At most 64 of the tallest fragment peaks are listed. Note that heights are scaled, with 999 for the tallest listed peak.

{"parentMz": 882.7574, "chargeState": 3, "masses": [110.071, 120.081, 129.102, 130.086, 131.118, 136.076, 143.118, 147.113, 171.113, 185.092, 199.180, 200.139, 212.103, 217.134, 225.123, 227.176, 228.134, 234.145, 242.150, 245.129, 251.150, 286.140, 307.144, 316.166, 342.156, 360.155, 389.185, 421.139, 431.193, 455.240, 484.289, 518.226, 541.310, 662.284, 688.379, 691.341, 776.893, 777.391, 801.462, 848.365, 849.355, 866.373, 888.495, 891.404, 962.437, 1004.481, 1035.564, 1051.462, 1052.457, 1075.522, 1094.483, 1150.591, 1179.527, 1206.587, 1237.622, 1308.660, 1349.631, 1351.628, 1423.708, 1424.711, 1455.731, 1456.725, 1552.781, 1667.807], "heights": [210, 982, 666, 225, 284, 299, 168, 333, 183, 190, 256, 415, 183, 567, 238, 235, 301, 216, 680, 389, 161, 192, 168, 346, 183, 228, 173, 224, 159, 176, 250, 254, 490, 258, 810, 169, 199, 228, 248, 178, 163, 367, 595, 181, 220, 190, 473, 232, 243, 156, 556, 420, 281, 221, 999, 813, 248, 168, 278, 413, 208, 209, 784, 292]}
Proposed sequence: LQM[Oxidation]GTDFGIDPFASDFSIFGHISK (99%)
Modifications: oxidation on M3 | Formula: C121H176N28O37S | Stretches of unproven order: L1-Q2, G4-D6, F7-G8, H21-I22
Marked peaks: 147.113: y1, 234.145: y2, 484.289: y4, 541.310: y5, 688.379: y6, 801.462: y7, 888.495: y8, 1035.564: y9, 1150.591: y10, 1237.622: y11, 1308.660: y12, 1455.731: y13, 1552.781: y14, 776.893: y14(2+), 1667.807: y15, 242.150: b2, 389.185: b3, 662.284: b6, 866.373: b8, 1094.483: b10, 129.102: y1-H2O, 130.086: y1-NH3, 225.123: b2-NH3, 848.365: b8-H2O, 962.437: b9-NH3, 143.118: int. GI-CO, 171.113: int. GI, 217.134: int. PF-CO, 245.129: int. PF, 251.150: int. HI, 286.140: int. GID, 316.166: int. PFA, 342.156: int. FGH, 360.155: int. DPF, 421.139: int. M[Oxidation]GTD, 431.193: int. DPFA, 455.240: int. IFGH, 518.226: int. PFASD, 110.071: immonium H, 120.081: immonium F, 777.391: y14(2+) isotope, 849.355: b8-H2O isotope, 1456.725: y13 isotope

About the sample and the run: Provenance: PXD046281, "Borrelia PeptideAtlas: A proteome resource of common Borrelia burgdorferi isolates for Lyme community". The analysed material came from Borreliella burgdorferi. The sample: run type: fraction series; strain: B31-5A4; extract: total proteome, high pH reversed-phase fractionation; fraction: fraction 8.